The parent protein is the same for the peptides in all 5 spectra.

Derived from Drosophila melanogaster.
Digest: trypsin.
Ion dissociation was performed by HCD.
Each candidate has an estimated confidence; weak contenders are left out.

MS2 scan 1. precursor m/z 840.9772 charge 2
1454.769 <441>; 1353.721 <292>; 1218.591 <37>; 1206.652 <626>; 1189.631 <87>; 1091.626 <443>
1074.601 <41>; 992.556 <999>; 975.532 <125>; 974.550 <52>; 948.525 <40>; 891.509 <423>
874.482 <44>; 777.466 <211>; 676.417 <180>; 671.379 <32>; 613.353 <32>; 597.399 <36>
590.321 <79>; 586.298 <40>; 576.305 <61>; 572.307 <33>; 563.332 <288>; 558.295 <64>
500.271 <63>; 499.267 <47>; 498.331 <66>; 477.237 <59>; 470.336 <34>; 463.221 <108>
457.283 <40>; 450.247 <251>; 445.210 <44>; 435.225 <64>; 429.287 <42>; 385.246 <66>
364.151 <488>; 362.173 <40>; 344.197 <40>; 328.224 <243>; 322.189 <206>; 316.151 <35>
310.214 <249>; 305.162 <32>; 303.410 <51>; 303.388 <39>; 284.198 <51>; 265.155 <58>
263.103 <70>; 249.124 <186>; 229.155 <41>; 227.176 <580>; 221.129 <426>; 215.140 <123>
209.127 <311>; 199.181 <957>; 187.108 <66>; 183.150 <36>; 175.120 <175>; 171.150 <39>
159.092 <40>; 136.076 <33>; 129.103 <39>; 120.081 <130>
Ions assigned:
175.120,y1
322.189,y2
450.247,y3
563.332,y4
676.417,y5
777.466,y6
891.509,y7
992.556,y8
1091.626,y9
1206.652,y10
1353.721,y11
1454.769,y12
227.176,b2
328.224,b3
590.321,b5
305.162,y2-NH3
874.482,y7-NH3
974.550,y8-H2O
975.532,y8-NH3
1074.601,y9-NH3
1189.631,y10-NH3
310.214,b3-H2O
457.283,b4-H2O
572.307,b5-H2O
671.379,b6-H2O
199.181,a2
215.140,int(IT)
221.129,int(TF-CO)
249.124,int(TF)
263.103,int(FD)
316.151,int(DVT)
362.173,int(FDV)
364.151,int(TFD)
463.221,int(TFDV)
477.237,int(ITFD)
120.081,F immonium
Ranking:
#1 LITFDVTNTLLQFR | very strong, 99%

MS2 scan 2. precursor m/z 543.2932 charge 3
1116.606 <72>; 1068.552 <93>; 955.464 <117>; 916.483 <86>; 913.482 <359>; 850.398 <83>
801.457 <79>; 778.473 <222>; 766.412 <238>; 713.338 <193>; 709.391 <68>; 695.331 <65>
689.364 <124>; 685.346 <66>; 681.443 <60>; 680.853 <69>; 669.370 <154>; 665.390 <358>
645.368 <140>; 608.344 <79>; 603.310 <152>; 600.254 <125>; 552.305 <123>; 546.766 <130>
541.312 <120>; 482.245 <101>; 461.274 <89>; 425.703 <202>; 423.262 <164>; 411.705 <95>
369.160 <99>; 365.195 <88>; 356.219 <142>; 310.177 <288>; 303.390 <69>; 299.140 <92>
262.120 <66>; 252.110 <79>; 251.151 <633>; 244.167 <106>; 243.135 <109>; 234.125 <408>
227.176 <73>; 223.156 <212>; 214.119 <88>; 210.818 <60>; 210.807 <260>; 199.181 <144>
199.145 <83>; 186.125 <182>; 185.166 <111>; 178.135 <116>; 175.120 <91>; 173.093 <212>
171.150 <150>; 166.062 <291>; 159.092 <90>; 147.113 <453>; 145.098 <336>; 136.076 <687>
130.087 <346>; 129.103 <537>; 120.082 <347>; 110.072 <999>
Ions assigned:
147.113,y1
310.177,y2
423.262,y3
552.305,y4
665.390,y5
778.473,y6
1116.606,y9
689.364,y11++
251.151,b2
365.195,b3
713.338,b6
850.398,b7
425.703,b7++
482.245,b8++
603.310,b10++
129.103,y1-H2O
130.087,y1-NH3
680.853,y11-NH3++
695.331,b6-H2O
223.156,a2
685.346,a6
199.181,int(LI-CO)
227.176,int(LI)
234.125,int(NF-CO)
243.135,int(IE)
252.110,int(HN)
262.120,int(NF)
356.219,int(LIE)
110.072,H immonium
120.082,F immonium
136.076,Y immonium
Ranking:
#1 LHNFSNHLIELYK | very strong, 99%

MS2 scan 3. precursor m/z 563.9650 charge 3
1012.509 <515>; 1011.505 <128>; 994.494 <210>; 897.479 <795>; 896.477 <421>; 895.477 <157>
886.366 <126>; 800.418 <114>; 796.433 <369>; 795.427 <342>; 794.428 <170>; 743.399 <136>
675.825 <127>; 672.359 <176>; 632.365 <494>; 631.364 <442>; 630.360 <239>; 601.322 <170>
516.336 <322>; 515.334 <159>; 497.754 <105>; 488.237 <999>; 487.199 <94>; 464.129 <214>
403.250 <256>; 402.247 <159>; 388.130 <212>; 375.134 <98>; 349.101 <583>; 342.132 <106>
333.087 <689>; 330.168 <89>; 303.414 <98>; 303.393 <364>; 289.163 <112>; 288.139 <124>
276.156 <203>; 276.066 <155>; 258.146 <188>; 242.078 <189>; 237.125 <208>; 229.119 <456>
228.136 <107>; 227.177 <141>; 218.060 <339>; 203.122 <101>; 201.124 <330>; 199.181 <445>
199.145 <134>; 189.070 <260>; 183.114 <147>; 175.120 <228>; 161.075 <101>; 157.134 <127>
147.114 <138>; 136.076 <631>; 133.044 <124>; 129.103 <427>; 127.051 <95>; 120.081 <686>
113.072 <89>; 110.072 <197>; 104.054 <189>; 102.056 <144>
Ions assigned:
147.114,y1
276.156,y2
488.237,y4
601.322,y5
672.359,y6
743.399,y7
800.418,y8
227.177,b2
129.103,y1-H2O
258.146,y2-H2O
199.181,a2
342.132,int(PDE)
102.056,E immonium
120.081,F immonium
Ranking:
#1 LIAGTFAESGAAIPDEK | very strong, 99%

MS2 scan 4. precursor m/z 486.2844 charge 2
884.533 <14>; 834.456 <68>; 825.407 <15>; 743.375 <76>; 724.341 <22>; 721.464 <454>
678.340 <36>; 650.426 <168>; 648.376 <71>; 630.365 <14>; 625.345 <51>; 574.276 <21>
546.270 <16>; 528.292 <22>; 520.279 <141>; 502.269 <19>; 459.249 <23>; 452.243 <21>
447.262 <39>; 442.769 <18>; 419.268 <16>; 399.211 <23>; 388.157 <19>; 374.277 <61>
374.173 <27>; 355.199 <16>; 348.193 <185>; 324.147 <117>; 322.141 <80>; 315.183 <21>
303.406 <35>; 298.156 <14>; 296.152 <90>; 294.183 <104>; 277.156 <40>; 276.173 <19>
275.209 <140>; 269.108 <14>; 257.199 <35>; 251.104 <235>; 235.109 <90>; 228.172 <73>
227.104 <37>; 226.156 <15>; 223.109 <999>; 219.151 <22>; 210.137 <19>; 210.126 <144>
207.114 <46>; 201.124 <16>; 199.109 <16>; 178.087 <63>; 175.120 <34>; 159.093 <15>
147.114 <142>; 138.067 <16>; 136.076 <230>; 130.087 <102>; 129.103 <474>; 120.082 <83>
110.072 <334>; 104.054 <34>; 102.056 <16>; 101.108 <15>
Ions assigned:
147.114,y1
275.209,y2
374.277,y3
650.426,y5
721.464,y6
884.533,y7
442.769,y7++
251.104,b2
322.141,b3
129.103,y1-H2O
130.087,y1-NH3
257.199,y2-H2O
223.109,a2
207.114,int(YA-CO)
228.172,int(VK)
235.109,int(YA)
277.156,int(YL)
348.193,int(AYL)
447.262,int(AYLV)
101.108,K immonium
136.076,Y immonium
Ranking:
#1 SYAYLVKK | very strong, 99%
Probably mixed in: HWKPEFK/2 at m/z 486.26, with y2 294.183, b2 324.147, b3 452.243, y4 520.279, y5 648.376, b5 678.340, b6 825.407, y6 834.456

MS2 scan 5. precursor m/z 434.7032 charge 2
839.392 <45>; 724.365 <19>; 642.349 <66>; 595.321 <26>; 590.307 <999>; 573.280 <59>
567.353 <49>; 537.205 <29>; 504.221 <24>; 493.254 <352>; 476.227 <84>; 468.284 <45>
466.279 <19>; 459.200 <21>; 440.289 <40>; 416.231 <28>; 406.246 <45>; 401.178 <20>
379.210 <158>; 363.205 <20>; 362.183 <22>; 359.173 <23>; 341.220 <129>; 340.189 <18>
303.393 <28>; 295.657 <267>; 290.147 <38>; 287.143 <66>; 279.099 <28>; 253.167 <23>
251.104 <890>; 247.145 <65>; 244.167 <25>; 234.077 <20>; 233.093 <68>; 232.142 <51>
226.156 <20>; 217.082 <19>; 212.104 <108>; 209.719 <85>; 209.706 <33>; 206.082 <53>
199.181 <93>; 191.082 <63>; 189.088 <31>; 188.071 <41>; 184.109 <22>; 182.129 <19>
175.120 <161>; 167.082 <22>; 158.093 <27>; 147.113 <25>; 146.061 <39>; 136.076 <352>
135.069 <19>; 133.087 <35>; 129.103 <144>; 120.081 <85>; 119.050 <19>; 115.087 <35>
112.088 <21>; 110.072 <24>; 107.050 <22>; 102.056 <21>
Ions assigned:
175.120,y1
232.142,y2
379.210,y3
493.254,y4
590.307,y5
295.657,y5++
279.099,b2
158.093,y1-NH3
362.183,y3-NH3
476.227,y4-NH3
573.280,y5-NH3
287.143,y5-NH3++
251.104,a2
184.109,int(PN-CO)
212.104,int(PN)
359.173,int(PNF)
112.088,R-NH3 immonium
120.081,F immonium
136.076,Y immonium
Ranking:
#1 DYPNFGR | very strong, 99%
Probably mixed in: KPEIVISEDEEYKR/4 at m/z 434.48, with b2 226.156, y3 466.279, b4 468.284, b5 567.353, y4 595.321, y5 724.365, y6 839.392

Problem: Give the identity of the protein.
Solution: Rhythmically expressed gene 2 protein (Reg-2, Q94915).

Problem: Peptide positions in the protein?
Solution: LITFDVTNTLLQFR (9-22), DYPNFGR (59-65), LIAGTFAESGAAIPDEK (80-96), LHNFSNHLIELYK (97-109), SYAYLVKK (225-232).

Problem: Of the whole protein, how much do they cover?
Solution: Coverage by residue: 59 of 260 (23%).